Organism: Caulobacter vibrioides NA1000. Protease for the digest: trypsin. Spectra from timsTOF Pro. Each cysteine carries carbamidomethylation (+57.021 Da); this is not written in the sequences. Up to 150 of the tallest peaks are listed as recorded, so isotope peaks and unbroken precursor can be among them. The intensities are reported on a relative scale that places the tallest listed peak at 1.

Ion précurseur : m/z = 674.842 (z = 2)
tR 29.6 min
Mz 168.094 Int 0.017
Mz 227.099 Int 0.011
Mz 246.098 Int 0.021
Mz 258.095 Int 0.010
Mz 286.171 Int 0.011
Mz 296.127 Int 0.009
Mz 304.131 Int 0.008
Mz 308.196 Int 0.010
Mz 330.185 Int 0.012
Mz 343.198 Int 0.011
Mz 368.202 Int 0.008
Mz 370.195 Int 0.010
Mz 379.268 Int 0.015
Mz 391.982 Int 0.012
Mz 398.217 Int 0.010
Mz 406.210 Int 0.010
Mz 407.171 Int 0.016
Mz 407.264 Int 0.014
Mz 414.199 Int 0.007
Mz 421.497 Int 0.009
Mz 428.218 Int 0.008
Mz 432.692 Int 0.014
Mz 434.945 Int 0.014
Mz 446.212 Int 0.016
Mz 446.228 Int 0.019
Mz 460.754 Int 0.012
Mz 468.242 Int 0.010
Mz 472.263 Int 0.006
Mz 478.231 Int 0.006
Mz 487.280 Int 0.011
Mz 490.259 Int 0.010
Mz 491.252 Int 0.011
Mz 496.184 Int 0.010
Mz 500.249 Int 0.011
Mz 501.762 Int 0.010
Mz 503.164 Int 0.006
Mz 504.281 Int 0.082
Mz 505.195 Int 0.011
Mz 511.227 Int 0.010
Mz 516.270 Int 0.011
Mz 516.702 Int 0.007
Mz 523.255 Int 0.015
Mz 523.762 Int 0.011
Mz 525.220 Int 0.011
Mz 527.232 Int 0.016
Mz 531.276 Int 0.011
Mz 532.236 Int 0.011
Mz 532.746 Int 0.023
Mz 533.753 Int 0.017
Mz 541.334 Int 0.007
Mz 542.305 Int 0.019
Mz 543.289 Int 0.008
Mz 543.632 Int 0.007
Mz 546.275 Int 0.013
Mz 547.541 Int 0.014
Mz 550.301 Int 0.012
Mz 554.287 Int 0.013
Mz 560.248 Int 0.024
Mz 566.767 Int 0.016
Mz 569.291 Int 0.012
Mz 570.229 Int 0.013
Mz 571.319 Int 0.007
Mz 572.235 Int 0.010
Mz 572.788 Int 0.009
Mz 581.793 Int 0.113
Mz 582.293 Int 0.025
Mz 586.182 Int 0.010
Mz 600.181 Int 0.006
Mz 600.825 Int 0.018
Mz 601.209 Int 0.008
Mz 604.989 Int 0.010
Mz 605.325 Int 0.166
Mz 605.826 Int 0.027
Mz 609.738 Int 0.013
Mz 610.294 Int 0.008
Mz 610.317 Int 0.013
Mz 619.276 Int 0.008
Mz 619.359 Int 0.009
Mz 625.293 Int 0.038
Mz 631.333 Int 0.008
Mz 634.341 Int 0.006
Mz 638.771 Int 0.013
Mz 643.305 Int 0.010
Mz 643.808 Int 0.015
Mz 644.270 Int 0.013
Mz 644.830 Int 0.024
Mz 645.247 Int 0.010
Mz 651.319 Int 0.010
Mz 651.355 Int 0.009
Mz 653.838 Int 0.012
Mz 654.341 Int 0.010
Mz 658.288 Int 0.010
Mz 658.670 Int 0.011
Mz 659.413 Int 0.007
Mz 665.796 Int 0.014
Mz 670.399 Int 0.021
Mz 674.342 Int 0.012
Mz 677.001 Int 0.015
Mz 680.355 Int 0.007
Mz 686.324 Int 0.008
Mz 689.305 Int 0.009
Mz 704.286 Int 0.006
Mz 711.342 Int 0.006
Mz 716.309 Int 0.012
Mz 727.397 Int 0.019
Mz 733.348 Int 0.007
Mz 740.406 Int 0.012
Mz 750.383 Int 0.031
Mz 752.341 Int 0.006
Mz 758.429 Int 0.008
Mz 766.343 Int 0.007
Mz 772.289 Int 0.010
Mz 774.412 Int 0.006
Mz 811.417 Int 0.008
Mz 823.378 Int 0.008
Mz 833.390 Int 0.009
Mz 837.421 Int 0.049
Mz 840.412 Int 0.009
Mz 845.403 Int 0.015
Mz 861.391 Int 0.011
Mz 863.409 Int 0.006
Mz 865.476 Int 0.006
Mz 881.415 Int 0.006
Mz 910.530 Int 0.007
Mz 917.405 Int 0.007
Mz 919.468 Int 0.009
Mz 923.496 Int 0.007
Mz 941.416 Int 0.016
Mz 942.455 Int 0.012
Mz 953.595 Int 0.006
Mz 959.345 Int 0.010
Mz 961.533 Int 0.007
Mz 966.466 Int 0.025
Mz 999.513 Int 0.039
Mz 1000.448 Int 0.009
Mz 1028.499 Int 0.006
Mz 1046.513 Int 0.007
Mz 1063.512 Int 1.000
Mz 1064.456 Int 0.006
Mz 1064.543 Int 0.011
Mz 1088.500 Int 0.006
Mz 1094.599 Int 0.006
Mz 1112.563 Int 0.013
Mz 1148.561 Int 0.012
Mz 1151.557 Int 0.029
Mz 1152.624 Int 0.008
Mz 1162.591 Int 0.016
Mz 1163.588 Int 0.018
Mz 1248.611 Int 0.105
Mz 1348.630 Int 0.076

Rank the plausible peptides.
- SVVPESVM(ox)PPYK, probability 99%

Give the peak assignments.
* 504.28 = y4
* 651.32 = y5
* 750.38 = y6
* 837.42 = y7
* 966.47 = y8
* 1063.51 = y9
* 1162.59 = y10
* 581.79 = y10++
* 631.33 = y11++
* 286.17 = b3
* 845.40 = b8
* 942.46 = b9
* 733.35 = y6-NH3
* 999.51 = y9-CH4SO
* 523.26 = y9-H2O++
* 572.79 = y10-H2O++
* 680.36 = b7-H2O
* 582.29 = y10++ M+1
* 1163.59 = y10 M+1